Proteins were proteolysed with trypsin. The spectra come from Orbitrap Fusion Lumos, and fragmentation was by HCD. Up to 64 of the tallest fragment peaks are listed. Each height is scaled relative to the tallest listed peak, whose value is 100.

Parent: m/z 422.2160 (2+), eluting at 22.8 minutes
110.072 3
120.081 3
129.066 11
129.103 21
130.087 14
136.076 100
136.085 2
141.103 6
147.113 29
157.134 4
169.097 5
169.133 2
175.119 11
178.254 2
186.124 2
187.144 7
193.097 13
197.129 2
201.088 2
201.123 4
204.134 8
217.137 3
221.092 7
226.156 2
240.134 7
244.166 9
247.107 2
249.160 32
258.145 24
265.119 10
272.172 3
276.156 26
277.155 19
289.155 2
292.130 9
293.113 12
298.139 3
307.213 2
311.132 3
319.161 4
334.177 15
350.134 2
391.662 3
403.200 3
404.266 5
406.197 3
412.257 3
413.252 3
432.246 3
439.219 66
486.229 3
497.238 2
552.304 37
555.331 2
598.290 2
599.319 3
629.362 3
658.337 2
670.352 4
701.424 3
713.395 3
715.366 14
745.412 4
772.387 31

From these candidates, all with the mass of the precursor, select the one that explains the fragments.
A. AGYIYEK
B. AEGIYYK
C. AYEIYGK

Which one? A, AGYIYEK.

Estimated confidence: 99%
Peaks accounted for:
129.066: b(2)
129.103: y(1)-H2O
130.087: y(1)-NH3
136.076: imm Y
147.113: y(1)
193.097: int(GY-CO)
221.092: int(GY)
249.160: int(YI-CO)
258.145: y(2)-H2O
265.119: int(YE-CO)
276.156: y(2)
277.155: int(YI)
292.130: b(3)
293.113: int(YE)
334.177: int(GYI)
406.197: int(IYE)
439.219: y(3)
497.238: int(GYIY)
552.304: y(4)
715.366: y(5)
772.387: y(6)